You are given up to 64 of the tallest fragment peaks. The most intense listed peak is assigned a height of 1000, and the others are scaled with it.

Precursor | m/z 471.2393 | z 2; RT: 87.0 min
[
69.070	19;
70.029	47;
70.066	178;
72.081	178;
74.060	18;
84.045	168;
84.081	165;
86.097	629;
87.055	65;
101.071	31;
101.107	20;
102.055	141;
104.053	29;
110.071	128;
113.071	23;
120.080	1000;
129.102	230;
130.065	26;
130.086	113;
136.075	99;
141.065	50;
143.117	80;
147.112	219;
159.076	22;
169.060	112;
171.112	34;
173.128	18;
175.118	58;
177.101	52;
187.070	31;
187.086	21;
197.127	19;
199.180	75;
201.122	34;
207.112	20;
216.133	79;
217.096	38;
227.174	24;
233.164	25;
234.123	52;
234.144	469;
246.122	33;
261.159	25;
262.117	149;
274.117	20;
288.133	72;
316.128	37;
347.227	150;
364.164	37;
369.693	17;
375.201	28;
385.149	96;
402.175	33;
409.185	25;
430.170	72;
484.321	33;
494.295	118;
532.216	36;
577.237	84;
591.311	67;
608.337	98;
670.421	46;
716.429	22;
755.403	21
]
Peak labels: 84.05 imm(E-18), 84.08 imm(K-17), 86.10 imm(L/I), 87.06 imm(N), 101.11 imm(K), 102.06 a1, 120.08 imm(F), 129.10 y1-18, 130.09 y1-17, 147.11 y1, 159.08 a2, 169.06 b2-18, 173.13 LS-28 internal, 187.07 b2, 201.12 LS internal, 216.13 y2-18, 233.16 FL-28 internal, 234.12 FN-28 internal, 234.14 y2, 261.16 FL internal, 262.12 FN internal, 316.13 b3-18, 347.23 y3, 369.69 y6-17^2+, 375.20 NFL internal, 409.19 FNF internal, 430.17 b4-18, 494.30 y4, 577.24 b5-18, 591.31 y5-17, 608.34 y5, 755.40 y6
Candidates, best first:
1) EGFNFLSK (confidence 99%)
Molecular formula: C44H64N10O13
Calculated monoisotopic mass: 940.4654 Da
Precursor mass error: -1.5 ppm
Cleavages seen: 6 of 7
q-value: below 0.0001
Residues the ladder does not order: E1-G2

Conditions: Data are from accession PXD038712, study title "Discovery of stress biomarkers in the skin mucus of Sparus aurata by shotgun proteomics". The sample material stems from Sparus aurata. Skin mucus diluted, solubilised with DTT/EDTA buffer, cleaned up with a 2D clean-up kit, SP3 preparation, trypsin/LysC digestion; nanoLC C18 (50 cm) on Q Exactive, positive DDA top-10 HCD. Recorded for this sample: material: skin mucus; treatment: hypoxia. Digest: trypsin. Measured on Q Exactive.